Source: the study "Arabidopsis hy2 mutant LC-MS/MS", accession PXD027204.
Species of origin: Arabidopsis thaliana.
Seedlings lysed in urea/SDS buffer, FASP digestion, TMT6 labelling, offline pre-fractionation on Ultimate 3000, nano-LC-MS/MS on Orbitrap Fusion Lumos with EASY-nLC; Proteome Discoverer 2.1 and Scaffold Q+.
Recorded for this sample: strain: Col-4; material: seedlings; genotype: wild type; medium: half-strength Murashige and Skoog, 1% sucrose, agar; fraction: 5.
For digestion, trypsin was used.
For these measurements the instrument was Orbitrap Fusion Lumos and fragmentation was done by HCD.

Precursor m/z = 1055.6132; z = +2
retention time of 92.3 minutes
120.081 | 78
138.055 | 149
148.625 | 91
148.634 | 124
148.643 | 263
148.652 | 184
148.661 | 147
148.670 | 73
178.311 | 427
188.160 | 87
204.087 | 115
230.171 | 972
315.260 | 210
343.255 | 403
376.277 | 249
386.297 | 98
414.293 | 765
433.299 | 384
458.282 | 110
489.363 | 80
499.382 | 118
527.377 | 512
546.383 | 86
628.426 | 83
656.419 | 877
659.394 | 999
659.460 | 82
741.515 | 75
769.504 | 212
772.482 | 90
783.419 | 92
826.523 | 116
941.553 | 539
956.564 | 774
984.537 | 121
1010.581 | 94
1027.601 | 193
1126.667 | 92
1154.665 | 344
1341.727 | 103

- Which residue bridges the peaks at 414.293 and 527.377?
  The gap is 113.084, which matches leucine or isoleucine (L/I), residue mass 113.084.

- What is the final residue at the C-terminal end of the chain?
  Lysine, symbol K.

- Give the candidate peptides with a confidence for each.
  [TMT6plex]-LAIELGDNVPSLPEGK[TMT6plex], probability 99%

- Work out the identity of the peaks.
  376.277 y1; 433.299 y2; 659.394 y4; 772.482 y5; 956.564 y7; 1341.727 y11; 343.255 b1; 414.293 b2; 527.377 b3; 656.419 b4; 769.504 b5; 826.523 b6; 941.553 b7; 1154.665 b9; 783.419 y13-H2O 2+; 315.260 a1; 386.297 a2; 499.382 a3; 628.426 a4; 1126.667 a9; 230.171 cleaved tag

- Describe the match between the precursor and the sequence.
  Against the calculated m/z of 1055.6116, the error is +1.5 ppm.

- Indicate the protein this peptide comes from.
  Coatomer subunit alpha-2 (At2g21390, Q9SJT9), residues 776 to 791 (not unique: other genes encoding it, 1).

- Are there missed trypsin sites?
  Zero missed sites.